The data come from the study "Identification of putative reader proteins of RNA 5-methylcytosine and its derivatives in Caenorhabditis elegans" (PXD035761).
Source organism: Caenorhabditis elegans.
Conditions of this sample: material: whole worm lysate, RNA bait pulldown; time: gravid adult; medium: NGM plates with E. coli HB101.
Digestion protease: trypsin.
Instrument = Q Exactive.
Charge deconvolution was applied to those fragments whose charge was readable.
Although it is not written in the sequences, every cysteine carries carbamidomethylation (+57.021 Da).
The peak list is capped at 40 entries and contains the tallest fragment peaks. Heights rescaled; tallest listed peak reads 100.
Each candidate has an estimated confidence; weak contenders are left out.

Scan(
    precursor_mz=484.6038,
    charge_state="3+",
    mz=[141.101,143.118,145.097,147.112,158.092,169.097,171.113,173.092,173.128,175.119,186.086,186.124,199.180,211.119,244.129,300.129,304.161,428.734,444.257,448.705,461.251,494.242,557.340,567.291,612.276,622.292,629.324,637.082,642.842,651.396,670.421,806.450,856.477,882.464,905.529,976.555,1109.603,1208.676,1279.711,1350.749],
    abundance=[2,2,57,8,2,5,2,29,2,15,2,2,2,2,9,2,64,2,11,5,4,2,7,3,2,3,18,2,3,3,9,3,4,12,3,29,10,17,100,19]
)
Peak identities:
1279.711  y12
304.161  y2
145.097  a2
173.092  b2
1350.749  y13
629.324  y5
1208.676  y11
175.119  y1
882.464  y8
1109.603  y10
244.129  b3
806.450  b9-NH3
143.118  int. AV-CO
171.113  int. AV
158.092  y1-NH3
Top hit: TAAVARPGVPLDER (prob. 0.99)
PTMs: none; Formula: C62H106N20O20; Monoisotopic mass: 1450.7892 Da; Share of listed intensity explained: 75%; Cleavages seen: 8 of 13; Observed mass: 1450.790 Da